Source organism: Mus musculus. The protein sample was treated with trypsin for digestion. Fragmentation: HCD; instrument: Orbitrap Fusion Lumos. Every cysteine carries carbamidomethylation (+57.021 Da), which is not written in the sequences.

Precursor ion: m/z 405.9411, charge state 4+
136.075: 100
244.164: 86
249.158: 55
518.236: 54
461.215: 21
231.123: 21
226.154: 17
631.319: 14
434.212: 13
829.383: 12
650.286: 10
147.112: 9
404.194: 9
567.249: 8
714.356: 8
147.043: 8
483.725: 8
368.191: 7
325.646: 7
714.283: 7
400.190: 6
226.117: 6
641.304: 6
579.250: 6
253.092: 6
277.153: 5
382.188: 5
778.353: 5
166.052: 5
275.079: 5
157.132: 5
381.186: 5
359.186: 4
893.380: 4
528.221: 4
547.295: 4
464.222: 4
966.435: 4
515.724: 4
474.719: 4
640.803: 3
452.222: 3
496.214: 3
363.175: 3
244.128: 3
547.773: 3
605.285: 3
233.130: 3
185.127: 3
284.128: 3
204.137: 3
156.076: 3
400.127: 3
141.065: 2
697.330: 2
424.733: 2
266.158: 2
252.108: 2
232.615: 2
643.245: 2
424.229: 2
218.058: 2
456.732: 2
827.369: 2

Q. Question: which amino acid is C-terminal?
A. Lysine, K.

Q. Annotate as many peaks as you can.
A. 136.075 (imm(Y)); 244.164 (y2); 249.158 (a2); 518.236 (y5); 461.215 (y4); 226.154 (y2-H2O); 631.319 (y6); 829.383 (y8-CH4SO); 147.112 (y1); 404.194 (y3); 714.356 (y7-CH4SO); 483.725 (y9-CH4SO^2+); 253.092 (internal HN(deam)); 277.153 (b2); 778.353 (y7); 275.079 (internal GGC); 157.132 (internal IA-CO); 381.186 (internal DKH); 893.380 (y8); 528.221 (internal KHN(deam)M(ox)); 966.435 (y9-CH4SO); 515.724 (y9^2+); 452.222 (internal ADKH); 496.214 (internal DKHN(deam)); 244.128 (internal DK); 185.127 (internal IA); 400.127 (internal HN(deam)M(ox)); 266.158 (internal KH); 218.058 (internal GC)

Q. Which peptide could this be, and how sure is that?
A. YIADKHN(deam)M(ox)LGGCPK
Est. probability: 0.98
Alternative assignments: none close